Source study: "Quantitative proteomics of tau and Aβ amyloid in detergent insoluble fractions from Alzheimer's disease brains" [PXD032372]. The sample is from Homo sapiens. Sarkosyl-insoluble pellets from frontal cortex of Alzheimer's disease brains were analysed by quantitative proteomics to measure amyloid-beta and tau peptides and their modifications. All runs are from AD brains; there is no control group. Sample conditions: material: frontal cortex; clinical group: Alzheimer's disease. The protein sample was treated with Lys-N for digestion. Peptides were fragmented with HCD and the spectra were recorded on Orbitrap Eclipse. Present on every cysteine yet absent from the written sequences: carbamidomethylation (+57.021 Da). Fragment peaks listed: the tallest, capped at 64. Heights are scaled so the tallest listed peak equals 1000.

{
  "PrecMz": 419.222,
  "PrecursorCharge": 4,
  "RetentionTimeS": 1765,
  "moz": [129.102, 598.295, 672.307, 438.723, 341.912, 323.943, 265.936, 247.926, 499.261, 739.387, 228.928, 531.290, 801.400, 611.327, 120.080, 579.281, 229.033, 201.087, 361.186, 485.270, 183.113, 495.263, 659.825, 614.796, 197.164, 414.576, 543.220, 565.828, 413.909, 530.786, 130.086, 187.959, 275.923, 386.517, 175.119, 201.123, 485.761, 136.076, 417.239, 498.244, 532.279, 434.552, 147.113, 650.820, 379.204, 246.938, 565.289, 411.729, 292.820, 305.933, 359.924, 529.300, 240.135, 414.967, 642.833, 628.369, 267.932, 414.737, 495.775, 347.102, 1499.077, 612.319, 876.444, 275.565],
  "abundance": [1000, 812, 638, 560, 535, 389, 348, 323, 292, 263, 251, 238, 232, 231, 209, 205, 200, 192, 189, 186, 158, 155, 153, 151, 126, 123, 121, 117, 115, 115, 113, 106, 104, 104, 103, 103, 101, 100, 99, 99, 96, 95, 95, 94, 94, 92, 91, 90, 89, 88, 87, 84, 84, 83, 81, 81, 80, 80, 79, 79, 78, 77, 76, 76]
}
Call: KQVEEALHQLHARD
Posterior probability: 99%
Elemental formula: C71H116N24O23
Theoretical neutral mass: 1672.8645 Da
Explained intensity: 23%
Bonds covered: 9 of 13
From protein: 26S proteasome non-ATPase regulatory subunit 9 (PSMD9, O00233)
Order not fixed by the main ion series: K1-V3, A12-D14
Fragment matches: [(438.723, "y7++"), (739.387, "y6"), (611.327, "y5"), (120.080, "b2-H2O++"), (361.186, "y3"), (485.270, "b4"), (495.263, "y8++"), (659.825, "y11++"), (530.786, "y9++"), (498.244, "y4"), (532.279, "b9++"), (650.820, "y11-H2O++"), (292.820, "y7+++"), (240.135, "b2-NH3"), (414.967, "precursor-NH3++++"), (876.444, "y7")]